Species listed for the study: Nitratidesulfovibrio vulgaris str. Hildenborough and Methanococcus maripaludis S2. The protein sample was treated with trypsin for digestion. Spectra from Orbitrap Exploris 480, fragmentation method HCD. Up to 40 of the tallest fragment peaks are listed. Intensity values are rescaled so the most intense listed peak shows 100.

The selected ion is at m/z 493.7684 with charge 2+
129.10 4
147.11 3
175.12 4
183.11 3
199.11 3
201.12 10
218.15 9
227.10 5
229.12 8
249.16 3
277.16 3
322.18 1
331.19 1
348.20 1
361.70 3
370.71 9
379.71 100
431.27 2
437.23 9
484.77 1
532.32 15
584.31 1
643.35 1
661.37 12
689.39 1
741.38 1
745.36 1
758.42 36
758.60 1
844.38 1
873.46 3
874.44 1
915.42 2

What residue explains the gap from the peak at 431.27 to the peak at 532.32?
A residue mass of 101.05, that of threonine (T), matches the observed gap of 101.05.

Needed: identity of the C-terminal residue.
Residue: arginine (R).

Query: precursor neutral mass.
The value is 985.522 Da, the product of (m/z − 1.00728) and 2.

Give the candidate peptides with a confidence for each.
LDPETQKR
Conf.: almost certain

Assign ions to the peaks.
mz,ion
175.12,y1
199.11,internal PE-CO
201.12,a2
227.10,internal PE
229.12,b2
322.18,y5-H2O(2+)
331.19,y5(2+)
370.71,y6-H2O(2+)
379.71,y6(2+)
431.27,y3
437.23,y7(2+)
484.77,precursor-H2O(2+)
532.32,y4
584.31,internal PETQK
643.35,y5-H2O
661.37,y5
741.38,y6-NH3
758.42,y6

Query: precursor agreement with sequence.
Calculated m/z 493.7669 implies an error of +3.0 ppm.

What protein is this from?
Adenylate kinase (adkA, Q6LYG0, Methanococcus maripaludis), residues 62 to 69.

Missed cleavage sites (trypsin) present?
1, on the C-terminal side of K7.

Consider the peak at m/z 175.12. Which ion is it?
The peak at m/z 175.12 comes from y1, that is, the last residue (R), charge 1+.